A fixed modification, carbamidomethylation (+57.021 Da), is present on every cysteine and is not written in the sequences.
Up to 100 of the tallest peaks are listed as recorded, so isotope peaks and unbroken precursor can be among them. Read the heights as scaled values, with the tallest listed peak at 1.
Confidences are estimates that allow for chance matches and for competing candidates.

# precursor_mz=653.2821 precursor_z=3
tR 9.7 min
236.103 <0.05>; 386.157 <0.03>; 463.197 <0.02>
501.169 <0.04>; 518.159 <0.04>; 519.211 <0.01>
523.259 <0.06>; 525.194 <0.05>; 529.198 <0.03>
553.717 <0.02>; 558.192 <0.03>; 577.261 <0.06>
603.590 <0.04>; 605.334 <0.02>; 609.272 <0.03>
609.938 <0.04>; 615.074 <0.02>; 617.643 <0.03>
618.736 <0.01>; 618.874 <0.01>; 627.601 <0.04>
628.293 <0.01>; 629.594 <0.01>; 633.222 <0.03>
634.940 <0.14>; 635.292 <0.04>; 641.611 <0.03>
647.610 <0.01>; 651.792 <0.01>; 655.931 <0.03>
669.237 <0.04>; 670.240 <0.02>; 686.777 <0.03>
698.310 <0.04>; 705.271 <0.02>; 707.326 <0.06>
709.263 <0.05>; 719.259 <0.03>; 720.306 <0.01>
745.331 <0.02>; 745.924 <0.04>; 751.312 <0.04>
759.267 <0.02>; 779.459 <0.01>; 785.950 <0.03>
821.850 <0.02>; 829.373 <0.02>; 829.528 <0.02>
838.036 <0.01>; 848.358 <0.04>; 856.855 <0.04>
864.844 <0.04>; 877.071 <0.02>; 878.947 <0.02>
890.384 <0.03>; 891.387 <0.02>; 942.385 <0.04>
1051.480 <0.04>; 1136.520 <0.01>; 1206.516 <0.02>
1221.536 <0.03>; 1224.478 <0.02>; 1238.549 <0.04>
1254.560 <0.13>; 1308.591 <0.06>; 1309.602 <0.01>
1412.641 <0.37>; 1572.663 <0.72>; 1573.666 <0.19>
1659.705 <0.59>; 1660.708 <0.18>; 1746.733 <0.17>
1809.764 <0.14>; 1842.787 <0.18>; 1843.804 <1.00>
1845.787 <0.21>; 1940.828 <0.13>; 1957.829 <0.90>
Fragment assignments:
386.16,b5
523.26,y4
577.26,y10++
633.22,b7
647.61,p-NH3+++
698.31,y13-NH3++
821.85,y15-NH3++
942.39,y18-NH3++
1136.52,y10-NH3
1254.56,y11
1308.59,y12-NH3
1309.60,y12-NH3 iso1
1412.64,y13
1572.66,y14
1573.67,y14 iso1
1659.71,y15
1660.71,y15 iso1
1746.73,y16
1843.80,y17
1957.83,p
Leading candidate: GGPSSCSATGTNRSDQYGR (confidence 0.99)
Formula: C75H120N28O32S
Mass error: -5.1 ppm
Explained intensity: 67%
Bond coverage: 9 of 18
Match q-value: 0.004
Protein: Protease 1 (P15636)
Position in protein: 416-434
Precursor neutral mass: 1956.824 Da
Order not shown by the fragments: G10-D15, Q16-R19

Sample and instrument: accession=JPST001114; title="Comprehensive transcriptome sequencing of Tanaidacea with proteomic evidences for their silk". organism=Zeuxo ezoensis. Proteolysis: trypsin. The instrument was timsTOF Pro.